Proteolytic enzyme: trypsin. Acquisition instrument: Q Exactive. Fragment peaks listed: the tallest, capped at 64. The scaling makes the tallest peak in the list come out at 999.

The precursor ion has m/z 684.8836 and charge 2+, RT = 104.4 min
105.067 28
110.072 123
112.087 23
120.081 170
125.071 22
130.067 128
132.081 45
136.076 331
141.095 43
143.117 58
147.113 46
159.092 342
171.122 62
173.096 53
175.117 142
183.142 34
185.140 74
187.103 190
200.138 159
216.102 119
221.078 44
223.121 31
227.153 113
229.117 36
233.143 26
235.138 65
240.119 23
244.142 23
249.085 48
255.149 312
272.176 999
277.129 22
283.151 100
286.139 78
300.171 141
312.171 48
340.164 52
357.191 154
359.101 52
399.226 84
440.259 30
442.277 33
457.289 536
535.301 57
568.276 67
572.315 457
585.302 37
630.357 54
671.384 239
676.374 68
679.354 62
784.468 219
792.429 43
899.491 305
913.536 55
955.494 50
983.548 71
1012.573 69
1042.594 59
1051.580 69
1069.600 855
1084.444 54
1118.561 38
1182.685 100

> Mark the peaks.
R-17 immonium 112.087, W immonium 159.092, y1 175.117, LD internal 229.117, y2-17 255.149, y2 272.176, GLD internal 286.139, b2 300.171, b3 357.191, IGLD internal 399.226, y4-17 440.259, y4 457.289, y10^2+ 535.301, y5 572.315, b5 585.302, y6 671.384, parent-17^2+ 676.374, y7 784.468, y8 899.491, y9 1012.573, y10-18 1051.580, y10 1069.600, y11 1182.685

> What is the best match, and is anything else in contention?
1) WIGLDLVN(+0.98)GKPR - 99%

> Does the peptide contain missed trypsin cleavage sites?
None present.

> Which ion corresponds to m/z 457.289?
The peak at m/z 457.289 is the ion y4, which here means the last 4 residues (GKPR), charge 1+.

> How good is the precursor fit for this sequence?
Theory gives m/z 684.8853; the error is then -2.5 ppm.